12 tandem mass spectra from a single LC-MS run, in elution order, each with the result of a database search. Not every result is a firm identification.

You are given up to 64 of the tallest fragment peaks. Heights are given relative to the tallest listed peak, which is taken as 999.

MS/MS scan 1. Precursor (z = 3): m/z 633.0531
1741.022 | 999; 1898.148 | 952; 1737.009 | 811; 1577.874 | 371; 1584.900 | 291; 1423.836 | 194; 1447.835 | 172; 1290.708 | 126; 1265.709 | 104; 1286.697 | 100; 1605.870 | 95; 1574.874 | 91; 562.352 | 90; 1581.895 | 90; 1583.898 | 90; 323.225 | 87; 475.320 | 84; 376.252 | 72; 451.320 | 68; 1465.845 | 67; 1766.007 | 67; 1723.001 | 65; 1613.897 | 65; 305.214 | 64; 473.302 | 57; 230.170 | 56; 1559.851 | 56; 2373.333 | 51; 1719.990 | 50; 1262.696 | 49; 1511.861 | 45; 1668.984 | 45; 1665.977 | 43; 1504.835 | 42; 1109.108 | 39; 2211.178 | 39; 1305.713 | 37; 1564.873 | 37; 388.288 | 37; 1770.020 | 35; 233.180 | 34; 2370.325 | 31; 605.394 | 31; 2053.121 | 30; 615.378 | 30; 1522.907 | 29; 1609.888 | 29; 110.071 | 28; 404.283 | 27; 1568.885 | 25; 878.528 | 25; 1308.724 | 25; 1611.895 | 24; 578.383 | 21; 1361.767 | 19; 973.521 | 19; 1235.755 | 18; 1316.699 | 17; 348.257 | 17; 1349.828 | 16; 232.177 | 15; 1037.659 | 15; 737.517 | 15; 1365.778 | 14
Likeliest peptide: not identified
Measured neutral mass: 1896.137 Da

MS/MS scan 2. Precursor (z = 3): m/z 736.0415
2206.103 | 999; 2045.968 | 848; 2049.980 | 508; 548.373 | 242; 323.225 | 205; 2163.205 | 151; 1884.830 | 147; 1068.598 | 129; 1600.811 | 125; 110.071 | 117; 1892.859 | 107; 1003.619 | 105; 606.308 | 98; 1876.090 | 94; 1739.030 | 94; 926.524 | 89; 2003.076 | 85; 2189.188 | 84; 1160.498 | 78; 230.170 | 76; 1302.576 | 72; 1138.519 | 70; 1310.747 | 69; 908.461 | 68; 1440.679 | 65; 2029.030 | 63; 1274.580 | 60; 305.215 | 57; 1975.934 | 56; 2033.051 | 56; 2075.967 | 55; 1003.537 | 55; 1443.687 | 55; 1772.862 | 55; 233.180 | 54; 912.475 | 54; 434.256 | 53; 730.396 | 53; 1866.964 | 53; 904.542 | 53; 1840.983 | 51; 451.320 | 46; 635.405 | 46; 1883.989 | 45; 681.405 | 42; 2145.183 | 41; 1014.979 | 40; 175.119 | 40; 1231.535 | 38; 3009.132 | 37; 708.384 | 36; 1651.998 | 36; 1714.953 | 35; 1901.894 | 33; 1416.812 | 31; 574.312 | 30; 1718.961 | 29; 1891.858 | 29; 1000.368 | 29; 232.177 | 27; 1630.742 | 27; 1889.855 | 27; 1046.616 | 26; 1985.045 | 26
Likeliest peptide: (+304.21)-EGDGSATTDAAPATSPK(+304.21) with a sodium ion in place of a proton (+21.982 Da) (unlocalised) - possible
Measured neutral mass: 2205.103 Da
Fragment assignments: 451.320 (y1), 548.373 (y2), 635.405 (y3), 904.542 (y6), 1046.616 (y8), 1600.811 (y14), 1772.862 (y16), 434.256 (b1), 606.308 (b3), 1160.498 (b9), 1231.535 (b10), 1302.576 (b11), 1274.580 (a11), 2206.103 (precursor), 305.215 (intact tag)

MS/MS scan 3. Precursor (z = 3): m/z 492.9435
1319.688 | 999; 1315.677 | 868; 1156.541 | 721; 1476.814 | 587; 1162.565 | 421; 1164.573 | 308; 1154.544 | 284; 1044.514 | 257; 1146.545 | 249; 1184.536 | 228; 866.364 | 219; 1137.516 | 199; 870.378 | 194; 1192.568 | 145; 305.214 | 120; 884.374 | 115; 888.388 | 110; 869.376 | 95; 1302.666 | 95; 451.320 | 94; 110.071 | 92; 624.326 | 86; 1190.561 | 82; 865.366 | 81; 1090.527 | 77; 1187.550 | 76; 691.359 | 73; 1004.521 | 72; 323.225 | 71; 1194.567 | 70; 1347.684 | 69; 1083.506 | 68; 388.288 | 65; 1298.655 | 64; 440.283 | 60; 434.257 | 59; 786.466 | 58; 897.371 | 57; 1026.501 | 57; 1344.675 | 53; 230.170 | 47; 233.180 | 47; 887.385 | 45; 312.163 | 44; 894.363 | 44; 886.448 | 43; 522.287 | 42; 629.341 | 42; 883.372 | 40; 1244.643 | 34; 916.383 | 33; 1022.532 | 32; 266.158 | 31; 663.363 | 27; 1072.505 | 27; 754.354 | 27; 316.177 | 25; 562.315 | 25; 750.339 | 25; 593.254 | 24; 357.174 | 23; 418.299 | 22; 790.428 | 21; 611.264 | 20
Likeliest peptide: (+304.21)-EQEVVDK(+304.21) with a sodium ion in place of a proton (+21.982 Da) (unlocalised) - possible
Measured neutral mass: 1475.809 Da
Fragment assignments: 451.320 (y1), 786.466 (y4), 522.287 (y6++), 434.257 (b1), 562.315 (b2), 691.359 (b3), 790.428 (b4), 1026.501 (b6), 663.363 (a3), 1476.814 (precursor), 305.214 (intact tag)

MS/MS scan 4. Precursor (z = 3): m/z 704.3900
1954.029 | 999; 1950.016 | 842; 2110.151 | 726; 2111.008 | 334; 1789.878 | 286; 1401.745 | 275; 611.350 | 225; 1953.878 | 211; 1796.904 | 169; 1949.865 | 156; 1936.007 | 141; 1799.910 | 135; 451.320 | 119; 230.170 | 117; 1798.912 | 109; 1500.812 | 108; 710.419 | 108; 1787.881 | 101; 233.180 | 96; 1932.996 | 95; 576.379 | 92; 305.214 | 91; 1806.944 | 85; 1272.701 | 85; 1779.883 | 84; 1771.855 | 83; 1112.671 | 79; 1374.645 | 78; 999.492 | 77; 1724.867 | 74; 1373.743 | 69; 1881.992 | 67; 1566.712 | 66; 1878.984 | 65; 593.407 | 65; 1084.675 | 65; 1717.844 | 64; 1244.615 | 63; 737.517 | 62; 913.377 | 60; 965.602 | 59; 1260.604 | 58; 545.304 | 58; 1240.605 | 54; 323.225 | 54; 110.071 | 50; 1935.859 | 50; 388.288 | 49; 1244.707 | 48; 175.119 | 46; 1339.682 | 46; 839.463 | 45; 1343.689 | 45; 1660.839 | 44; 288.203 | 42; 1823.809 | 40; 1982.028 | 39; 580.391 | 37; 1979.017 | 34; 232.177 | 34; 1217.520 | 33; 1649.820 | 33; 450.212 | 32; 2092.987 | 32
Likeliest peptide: (+304.21)-K(+304.21)NGGFC(+57.02)EVC(+57.02)K(+304.21) - confident
Molecular formula: C73[13C]21H154N18[15N]6O25S2
Source protein: Prosaposin (Psap, P10960)
Protein's organism: Rattus norvegicus
Measured neutral mass: 2110.148 Da
Fragment assignments: 451.320 (y1), 611.350 (y2), 710.419 (y3), 839.463 (y4), 999.492 (y5), 1260.604 (y8), 1374.645 (y9), 737.517 (b1), 965.602 (b4), 1112.671 (b5), 1272.701 (b6), 1401.745 (b7), 1500.812 (b8), 1660.839 (b9), 1084.675 (a5), 1244.707 (a6), 1373.743 (a7), 305.214 (intact tag)

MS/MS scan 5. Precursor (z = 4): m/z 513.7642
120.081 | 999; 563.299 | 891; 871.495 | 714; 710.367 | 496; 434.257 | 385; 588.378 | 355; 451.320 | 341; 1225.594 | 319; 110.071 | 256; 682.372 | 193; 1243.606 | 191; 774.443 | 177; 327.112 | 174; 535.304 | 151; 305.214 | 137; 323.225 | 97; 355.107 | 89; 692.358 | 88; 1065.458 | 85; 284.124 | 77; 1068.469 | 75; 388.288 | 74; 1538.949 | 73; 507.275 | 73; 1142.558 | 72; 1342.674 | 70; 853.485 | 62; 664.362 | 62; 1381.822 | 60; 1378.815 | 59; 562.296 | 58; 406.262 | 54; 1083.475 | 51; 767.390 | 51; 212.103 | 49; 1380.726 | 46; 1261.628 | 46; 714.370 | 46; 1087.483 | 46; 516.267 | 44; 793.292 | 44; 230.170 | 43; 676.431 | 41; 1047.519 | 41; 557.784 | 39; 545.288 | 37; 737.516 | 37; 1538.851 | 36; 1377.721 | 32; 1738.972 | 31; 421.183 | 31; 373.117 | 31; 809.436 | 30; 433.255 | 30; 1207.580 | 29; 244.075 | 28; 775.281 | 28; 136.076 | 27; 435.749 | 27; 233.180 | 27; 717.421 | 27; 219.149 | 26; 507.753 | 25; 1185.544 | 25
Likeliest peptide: (+304.21)-EEFVET(-18.01)C(+57.02)PGEHK(+304.21) - probable
Molecular formula: C78[13C]14H140N18[15N]4O28S
Source protein: Microtubule-associated protein 2 (Map2, P15146)
Protein's organism: Rattus norvegicus
Measured neutral mass: 2051.028 Da
Fragment assignments: 451.320 (y1), 588.378 (y2), 717.421 (y3), 774.443 (y4), 871.495 (y5), 516.267 (y6++), 557.784 (y7++), 1243.606 (y8), 1342.674 (y9), 434.257 (b1), 563.299 (b2), 710.367 (b3), 809.436 (b4), 853.485 (y5-H2O), 507.753 (y6-NH3++), 1225.594 (y8-H2O), 545.288 (b2-H2O), 692.358 (b3-H2O), 406.262 (a1), 535.304 (a2), 682.372 (a3), 244.075 (internal-T(-18.01)C(+57.02)), 284.124 (internal-PGE), 355.107 (internal-ET(-18.01)C(+57.02)-H2O), 373.117 (internal-ET(-18.01)C(+57.02)), 421.183 (internal-PGEH), 110.071 (immonium H), 120.081 (immonium F), 305.214 (intact tag)

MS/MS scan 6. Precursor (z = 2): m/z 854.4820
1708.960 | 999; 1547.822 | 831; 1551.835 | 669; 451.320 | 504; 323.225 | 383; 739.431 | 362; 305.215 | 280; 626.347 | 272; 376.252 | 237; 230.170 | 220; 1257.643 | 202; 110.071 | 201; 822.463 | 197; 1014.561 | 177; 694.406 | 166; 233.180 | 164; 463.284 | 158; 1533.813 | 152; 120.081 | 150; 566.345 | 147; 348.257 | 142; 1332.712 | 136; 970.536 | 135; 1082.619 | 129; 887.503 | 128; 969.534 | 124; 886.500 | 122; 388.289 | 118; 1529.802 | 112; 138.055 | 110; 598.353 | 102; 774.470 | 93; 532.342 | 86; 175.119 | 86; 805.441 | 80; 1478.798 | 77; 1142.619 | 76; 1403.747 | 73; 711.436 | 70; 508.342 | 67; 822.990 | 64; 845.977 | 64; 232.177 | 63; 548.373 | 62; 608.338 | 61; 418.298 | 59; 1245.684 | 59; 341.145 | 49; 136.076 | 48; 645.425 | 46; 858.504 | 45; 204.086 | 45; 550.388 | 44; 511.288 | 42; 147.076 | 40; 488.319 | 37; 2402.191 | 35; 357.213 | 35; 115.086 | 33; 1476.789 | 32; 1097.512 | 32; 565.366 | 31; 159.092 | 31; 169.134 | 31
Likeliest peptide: (+304.21)-ASYLFQQDK(+304.21) - confident
Molecular formula: C66[13C]14H124N14[15N]4O22
Measured neutral mass: 1706.949 Da
Fragment assignments: 451.320 (y1), 566.345 (y2), 694.406 (y3), 822.463 (y4), 969.534 (y5), 1082.619 (y6), 1245.684 (y7), 1332.712 (y8), 376.252 (b1), 463.284 (b2), 626.347 (b3), 739.431 (b4), 886.500 (b5), 1014.561 (b6), 1142.619 (b7), 1257.643 (b8), 805.441 (y4-NH3), 608.338 (b3-H2O), 348.257 (a1), 598.353 (a3), 711.436 (a4), 858.504 (a5), 845.977 (precursor-NH3++), 120.081 (immonium F), 136.076 (immonium Y), 305.215 (intact tag), 887.503 (b5 isotope), 970.536 (y5 isotope)

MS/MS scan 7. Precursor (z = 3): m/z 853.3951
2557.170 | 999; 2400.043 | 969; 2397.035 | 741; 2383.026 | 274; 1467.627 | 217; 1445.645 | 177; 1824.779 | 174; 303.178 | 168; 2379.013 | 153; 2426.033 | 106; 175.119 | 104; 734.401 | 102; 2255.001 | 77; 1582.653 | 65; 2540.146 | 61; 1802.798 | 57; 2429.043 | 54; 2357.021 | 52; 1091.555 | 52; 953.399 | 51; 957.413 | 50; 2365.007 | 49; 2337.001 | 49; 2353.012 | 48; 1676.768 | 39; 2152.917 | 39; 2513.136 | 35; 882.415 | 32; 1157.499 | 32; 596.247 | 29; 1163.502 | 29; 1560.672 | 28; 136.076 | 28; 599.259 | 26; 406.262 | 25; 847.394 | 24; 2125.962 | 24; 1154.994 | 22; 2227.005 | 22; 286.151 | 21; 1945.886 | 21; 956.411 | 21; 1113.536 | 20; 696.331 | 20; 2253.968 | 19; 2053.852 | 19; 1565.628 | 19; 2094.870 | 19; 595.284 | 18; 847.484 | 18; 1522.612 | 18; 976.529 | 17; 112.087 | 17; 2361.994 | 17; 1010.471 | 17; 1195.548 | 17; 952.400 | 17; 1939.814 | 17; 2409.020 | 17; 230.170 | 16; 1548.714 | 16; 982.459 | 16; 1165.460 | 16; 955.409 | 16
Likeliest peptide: (+304.21)-TVNDLEDSYGQQWTYEQR with a sodium ion in place of a proton (+21.982 Da) (unlocalised) - probable
Source protein: Sodium/potassium-transporting ATPase subunit alpha-3 (Atp1a3, P06687)
Protein's organism: Rattus norvegicus
Measured neutral mass: 2557.163 Da
Fragment assignments: 175.119 (y1), 303.178 (y2), 595.284 (y4), 696.331 (y5), 882.415 (y6), 1010.471 (y7), 1195.548 (y9), 1445.645 (y11), 1582.653 (y12), 1824.779 (y14), 1939.814 (y15), 2053.852 (y16), 2152.917 (y17), 406.262 (b1), 734.401 (b4), 847.484 (b5), 976.529 (b6), 1113.536 (b7), 1548.714 (b11), 1676.768 (b12), 286.151 (y2-NH3), 1565.628 (y12-NH3), 1945.886 (b14-H2O), 847.394 (precursor-H2O+++), 112.087 (immonium R-NH3), 136.076 (immonium Y)

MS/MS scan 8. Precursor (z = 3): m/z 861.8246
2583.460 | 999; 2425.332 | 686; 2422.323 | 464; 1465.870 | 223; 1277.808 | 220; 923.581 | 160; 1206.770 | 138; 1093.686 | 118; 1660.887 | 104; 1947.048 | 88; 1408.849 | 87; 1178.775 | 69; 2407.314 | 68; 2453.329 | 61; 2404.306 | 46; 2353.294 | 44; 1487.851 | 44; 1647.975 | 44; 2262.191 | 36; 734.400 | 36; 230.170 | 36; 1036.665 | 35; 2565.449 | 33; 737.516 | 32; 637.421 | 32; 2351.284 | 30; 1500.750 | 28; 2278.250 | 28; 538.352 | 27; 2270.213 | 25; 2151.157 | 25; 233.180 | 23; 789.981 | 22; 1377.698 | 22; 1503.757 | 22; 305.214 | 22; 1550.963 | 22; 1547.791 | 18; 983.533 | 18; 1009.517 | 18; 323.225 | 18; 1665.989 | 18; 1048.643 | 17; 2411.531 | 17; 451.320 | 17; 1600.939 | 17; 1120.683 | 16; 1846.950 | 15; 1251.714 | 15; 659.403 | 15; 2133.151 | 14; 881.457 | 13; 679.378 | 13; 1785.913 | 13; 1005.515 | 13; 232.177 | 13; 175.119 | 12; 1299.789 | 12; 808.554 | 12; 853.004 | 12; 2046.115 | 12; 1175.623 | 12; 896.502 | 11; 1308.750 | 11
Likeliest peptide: (+304.21)-K(+304.21)ADIGIAMGISGSDVSK(+304.21) and a sodium ion in place of a proton (+21.982 Da), position not fixed by the fragments - probable
Source protein: Sodium/potassium-transporting ATPase subunit alpha-2 (Atp1a2, P06686)
Protein's organism: Rattus norvegicus
Measured neutral mass: 2582.452 Da
Fragment assignments: 451.320 (y1), 538.352 (y2), 637.421 (y3), 1005.515 (y7), 1175.623 (y9), 1377.698 (y11), 1547.791 (y13), 1660.887 (y14), 1846.950 (y16), 737.516 (b1), 808.554 (b2), 923.581 (b3), 1036.665 (b4), 1093.686 (b5), 1206.770 (b6), 1277.808 (b7), 1408.849 (b8), 1465.870 (b9), 789.981 (b10++), 1665.989 (b11), 1947.048 (b14), 2046.115 (b15), 2133.151 (b16), 1647.975 (b11-H2O), 853.004 (b12-H2O++), 1178.775 (a6), 2583.460 (precursor), 305.214 (intact tag)

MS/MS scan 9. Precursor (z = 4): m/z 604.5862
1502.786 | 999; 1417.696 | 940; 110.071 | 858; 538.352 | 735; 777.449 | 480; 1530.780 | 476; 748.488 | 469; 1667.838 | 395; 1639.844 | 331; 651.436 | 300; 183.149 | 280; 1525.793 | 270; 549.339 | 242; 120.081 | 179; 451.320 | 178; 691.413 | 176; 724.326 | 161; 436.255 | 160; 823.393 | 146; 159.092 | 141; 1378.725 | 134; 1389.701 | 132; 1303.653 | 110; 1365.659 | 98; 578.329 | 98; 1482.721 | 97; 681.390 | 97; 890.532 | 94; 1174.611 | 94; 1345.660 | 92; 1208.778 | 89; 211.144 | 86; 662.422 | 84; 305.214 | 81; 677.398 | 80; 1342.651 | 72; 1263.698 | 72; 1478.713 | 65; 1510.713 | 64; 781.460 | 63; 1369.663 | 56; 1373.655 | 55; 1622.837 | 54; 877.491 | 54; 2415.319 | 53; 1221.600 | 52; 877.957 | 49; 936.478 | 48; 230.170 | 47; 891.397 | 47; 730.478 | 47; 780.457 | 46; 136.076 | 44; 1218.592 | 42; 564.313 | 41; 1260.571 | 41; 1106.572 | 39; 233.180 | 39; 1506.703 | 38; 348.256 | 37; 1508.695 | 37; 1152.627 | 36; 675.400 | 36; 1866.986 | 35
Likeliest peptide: (+304.21)-MLLDIFDENLHPLSK(+304.21) + a sodium ion in place of a proton (+21.982 Da) (site open) - probable
Measured neutral mass: 2414.316 Da
Fragment assignments: 451.320 (y1), 538.352 (y2), 651.436 (y3), 748.488 (y4), 1263.698 (y8), 1378.725 (y9), 1525.793 (y10), 1866.986 (y13), 436.255 (b1), 549.339 (b2), 662.422 (b3), 777.449 (b4), 890.532 (b5), 1152.627 (b7), 1303.653 (b8), 1417.696 (b9), 1530.780 (b10), 1667.838 (b11), 730.478 (y4-H2O), 1389.701 (a9), 1502.786 (a10), 1639.844 (a11), 2415.319 (precursor), 183.149 (internal-PL-CO), 211.144 (internal-PL), 110.071 (immonium H), 120.081 (immonium F), 305.214 (intact tag)

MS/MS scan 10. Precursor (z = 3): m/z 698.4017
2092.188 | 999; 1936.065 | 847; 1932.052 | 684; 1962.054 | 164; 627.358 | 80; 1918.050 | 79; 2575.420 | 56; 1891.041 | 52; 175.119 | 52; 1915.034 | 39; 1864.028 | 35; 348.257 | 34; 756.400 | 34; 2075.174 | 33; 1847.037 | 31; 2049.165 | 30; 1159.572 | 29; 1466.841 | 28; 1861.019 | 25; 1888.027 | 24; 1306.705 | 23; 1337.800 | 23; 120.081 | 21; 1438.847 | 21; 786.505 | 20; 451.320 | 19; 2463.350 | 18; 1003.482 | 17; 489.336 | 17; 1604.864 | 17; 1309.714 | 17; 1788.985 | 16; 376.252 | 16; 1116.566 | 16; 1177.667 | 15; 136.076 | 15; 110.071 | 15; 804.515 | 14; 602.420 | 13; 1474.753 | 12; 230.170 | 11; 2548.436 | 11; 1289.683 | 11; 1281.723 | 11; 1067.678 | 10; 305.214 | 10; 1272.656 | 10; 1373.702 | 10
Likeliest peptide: (+304.21)-AILTTIGVLEEPLGNAR with a sodium ion in place of a proton (+21.982 Da); the site is not settled - possible
Measured neutral mass: 2092.183 Da
Fragment assignments: 175.119 (y1), 627.358 (y6), 756.400 (y7), 1289.683 (y12), 1604.864 (y15), 376.252 (b1), 489.336 (b2), 602.420 (b3), 804.515 (b5), 1337.800 (b10), 1466.841 (b11), 1003.482 (y9-NH3), 1159.572 (y11-NH3), 1272.656 (y12-NH3), 1373.702 (y13-NH3), 1474.753 (y14-NH3), 786.505 (b5-H2O), 348.257 (a1), 1438.847 (a11), 305.214 (intact tag)

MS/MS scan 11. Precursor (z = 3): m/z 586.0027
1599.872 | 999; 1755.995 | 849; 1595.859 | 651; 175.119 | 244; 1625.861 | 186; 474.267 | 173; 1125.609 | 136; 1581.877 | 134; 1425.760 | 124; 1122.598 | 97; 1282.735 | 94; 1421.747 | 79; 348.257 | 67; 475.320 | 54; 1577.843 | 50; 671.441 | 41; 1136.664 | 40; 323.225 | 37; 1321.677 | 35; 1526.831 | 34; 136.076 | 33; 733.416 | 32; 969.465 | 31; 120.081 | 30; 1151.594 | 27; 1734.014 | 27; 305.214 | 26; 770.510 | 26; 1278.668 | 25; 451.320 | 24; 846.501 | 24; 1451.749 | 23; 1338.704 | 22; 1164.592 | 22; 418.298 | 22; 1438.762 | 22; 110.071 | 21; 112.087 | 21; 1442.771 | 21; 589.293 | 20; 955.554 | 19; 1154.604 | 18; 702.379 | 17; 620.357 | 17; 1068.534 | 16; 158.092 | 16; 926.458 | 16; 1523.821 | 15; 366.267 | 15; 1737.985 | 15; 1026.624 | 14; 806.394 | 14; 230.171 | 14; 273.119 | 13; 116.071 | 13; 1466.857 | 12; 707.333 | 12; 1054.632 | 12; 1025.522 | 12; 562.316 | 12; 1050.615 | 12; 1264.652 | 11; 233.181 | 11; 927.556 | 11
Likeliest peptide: no peptide assigned
Measured neutral mass: 1754.986 Da

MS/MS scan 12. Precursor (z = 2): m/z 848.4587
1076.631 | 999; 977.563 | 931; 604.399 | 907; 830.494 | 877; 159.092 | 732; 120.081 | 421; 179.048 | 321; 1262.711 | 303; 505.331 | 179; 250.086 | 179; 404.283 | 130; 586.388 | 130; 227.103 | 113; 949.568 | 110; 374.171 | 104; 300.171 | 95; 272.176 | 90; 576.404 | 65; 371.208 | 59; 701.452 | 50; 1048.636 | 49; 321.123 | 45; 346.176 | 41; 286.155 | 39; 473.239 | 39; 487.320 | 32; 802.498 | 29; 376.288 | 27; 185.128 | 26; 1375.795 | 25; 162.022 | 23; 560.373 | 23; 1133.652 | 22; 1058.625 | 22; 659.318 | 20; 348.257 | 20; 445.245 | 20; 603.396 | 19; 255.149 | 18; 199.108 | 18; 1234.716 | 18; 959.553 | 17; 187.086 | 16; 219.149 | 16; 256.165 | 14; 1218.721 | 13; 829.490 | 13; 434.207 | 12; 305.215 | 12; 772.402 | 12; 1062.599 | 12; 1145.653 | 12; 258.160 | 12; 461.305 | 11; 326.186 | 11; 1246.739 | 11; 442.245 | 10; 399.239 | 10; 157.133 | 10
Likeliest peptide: (+304.21)-VTVPEFVWLAAC(+57.02) - confident
Molecular formula: C74[13C]7H123N15[15N]2O20S
Source protein: Endonuclease domain containing 1 (Endod1, D3ZIP8)
Protein's organism: Rattus norvegicus
Measured neutral mass: 1694.903 Da
Fragment assignments: 179.048 (y1), 250.086 (y2), 321.123 (y3), 434.207 (y4), 404.283 (b1), 505.331 (b2), 604.399 (b3), 701.452 (b4), 830.494 (b5), 977.563 (b6), 1076.631 (b7), 1262.711 (b8), 1375.795 (b9), 487.320 (b2-H2O), 586.388 (b3-H2O), 959.553 (b6-H2O), 1058.625 (b7-H2O), 376.288 (a1), 576.404 (a3), 802.498 (a5), 949.568 (a6), 1048.636 (a7), 1234.716 (a8), 157.133 (internal-LA-CO), 185.128 (internal-LA), 199.108 (internal-PE-CO), 227.103 (internal-PE), 256.165 (internal-LAA), 258.160 (internal-VW-CO), 272.176 (internal-WL-CO), 286.155 (internal-VW), 300.171 (internal-WL), 371.208 (internal-WLA), 374.171 (internal-PEF), 399.239 (internal-VWL), 442.245 (internal-WLAA), 473.239 (internal-VPEF), 659.318 (internal-PEFVW), 772.402 (internal-PEFVWL), 120.081 (immonium F), 159.092 (immonium W), 305.215 (intact tag)

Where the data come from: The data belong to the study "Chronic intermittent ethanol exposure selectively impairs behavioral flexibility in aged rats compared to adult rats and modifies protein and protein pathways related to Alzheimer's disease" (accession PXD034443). Sampled organism(s): Rattus norvegicus. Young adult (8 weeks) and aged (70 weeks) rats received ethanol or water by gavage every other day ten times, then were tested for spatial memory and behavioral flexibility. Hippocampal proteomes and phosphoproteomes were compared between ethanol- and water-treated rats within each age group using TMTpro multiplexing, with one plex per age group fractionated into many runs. Conditions of this sample: material: hippocampus; time: aged (70 weeks old at start); tmt mix: ethanol gavage and water gavage rats; fraction: 12. Digestion enzyme: trypsin. Instrument = Q Exactive HF.